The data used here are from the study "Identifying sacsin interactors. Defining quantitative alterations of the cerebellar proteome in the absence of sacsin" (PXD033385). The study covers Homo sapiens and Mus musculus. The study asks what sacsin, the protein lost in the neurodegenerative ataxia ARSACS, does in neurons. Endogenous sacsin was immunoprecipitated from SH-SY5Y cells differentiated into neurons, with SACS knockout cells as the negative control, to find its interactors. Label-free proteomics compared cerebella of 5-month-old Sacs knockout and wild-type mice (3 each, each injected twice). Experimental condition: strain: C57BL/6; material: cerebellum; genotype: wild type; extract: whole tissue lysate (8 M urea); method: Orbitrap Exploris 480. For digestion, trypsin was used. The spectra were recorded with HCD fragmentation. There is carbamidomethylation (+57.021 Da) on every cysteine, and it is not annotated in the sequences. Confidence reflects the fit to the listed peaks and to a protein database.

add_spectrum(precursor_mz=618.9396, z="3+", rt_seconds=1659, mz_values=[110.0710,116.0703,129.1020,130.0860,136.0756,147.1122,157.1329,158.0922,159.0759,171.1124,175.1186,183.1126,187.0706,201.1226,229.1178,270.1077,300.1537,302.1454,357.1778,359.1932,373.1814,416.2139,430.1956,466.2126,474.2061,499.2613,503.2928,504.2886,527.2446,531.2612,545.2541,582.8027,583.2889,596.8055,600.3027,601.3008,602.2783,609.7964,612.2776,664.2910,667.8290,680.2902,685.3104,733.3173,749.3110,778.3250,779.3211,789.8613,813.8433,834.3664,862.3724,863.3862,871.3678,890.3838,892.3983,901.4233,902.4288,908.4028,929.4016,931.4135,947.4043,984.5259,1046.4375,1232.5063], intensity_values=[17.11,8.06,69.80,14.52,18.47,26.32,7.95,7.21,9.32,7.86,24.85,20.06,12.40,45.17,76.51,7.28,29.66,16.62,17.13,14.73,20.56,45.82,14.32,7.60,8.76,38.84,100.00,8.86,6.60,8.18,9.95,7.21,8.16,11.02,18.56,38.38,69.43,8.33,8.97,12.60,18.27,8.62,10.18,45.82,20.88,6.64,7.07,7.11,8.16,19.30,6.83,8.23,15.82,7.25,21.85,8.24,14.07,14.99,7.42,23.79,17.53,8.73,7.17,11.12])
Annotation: no ion series assigned
Likeliest peptide: not identified
Observed mass: 1853.797 Da